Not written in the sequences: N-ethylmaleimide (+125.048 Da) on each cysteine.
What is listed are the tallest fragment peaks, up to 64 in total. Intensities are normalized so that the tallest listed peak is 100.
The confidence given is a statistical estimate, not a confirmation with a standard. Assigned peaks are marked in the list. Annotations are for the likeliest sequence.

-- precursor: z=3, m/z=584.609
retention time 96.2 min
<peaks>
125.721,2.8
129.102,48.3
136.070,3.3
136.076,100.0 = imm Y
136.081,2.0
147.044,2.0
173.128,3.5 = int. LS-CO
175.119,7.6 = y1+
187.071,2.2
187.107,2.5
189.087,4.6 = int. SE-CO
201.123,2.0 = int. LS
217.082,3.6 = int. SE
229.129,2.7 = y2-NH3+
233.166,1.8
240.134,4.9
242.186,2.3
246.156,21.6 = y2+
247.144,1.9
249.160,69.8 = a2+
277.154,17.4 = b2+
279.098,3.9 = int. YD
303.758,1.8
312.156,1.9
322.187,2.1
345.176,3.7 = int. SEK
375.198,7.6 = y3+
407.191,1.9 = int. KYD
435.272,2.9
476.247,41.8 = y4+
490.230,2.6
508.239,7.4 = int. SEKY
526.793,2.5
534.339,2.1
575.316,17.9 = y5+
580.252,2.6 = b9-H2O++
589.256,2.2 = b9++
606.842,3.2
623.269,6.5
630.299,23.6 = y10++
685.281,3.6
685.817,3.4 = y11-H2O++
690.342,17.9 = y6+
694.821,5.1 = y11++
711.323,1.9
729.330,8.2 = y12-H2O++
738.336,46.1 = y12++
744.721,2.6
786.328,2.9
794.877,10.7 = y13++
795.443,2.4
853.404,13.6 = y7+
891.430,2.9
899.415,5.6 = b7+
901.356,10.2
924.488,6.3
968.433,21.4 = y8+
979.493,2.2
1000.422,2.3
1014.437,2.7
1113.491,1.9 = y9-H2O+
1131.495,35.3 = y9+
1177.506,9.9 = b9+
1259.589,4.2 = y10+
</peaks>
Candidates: {"YLSEKYDYDVTEAR": 0.99}
Mods: none | Molecular formula: C78H114N18O28 | Matched intensity: 79% | Bond coverage: 13 of 13 | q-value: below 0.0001 | From protein: Eukaryotic translation elongation factor 2 (eEF2, P13060)

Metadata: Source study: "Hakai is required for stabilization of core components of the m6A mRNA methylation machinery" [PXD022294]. The sample comes from Drosophila melanogaster. The sample: strain: S2R+; material: cells; genotype: control knockdown (lacZ dsRNA). Digestion was done with trypsin. MS2 spectra: HCD, acquired on Q Exactive Plus.